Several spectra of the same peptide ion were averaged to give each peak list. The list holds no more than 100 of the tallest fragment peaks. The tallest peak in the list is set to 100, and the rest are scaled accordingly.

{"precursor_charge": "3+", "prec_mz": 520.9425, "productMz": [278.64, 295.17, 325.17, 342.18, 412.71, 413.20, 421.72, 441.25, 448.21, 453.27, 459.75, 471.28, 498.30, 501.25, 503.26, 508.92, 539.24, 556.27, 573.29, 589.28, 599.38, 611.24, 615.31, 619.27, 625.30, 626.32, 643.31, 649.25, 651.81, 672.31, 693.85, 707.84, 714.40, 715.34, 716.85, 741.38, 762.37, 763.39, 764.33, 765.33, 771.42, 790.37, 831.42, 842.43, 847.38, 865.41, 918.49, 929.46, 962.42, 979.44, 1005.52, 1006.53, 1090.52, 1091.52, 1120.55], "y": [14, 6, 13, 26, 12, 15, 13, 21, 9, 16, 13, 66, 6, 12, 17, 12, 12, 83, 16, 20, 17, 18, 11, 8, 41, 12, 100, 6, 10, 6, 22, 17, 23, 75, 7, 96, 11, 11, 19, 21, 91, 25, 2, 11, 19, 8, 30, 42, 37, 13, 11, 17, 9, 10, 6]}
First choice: RGQVN[Deamidated]SFGDKPGGLK
Probability correct: 0.99
Mods: deamidation on N5 | Elemental formula: C67H109N21O22 | Theoretical neutral mass: 1559.8056 Da | Matched intensity: 57% | Backbone bonds with an ion: 9 of 14
What each peak is:
mz,ion
278.64,b5^2+
342.18,b3
441.25,b4
448.21,internal FGDK
459.75,y9^2+
471.28,y5
503.26,y10^2+
556.27,b5
599.38,y6
615.31,a6
625.30,b6-H2O
643.31,b6
693.85,y14-H2O^2+
707.84,b14^2+
714.40,y7
771.42,y8
790.37,b7
847.38,b8
918.49,y9
962.42,b9
1005.52,y10
1090.52,b10
1091.52,b10 isotope
1120.55,y11

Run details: The specimen is from Zea mays. Fragmentation was done with CID.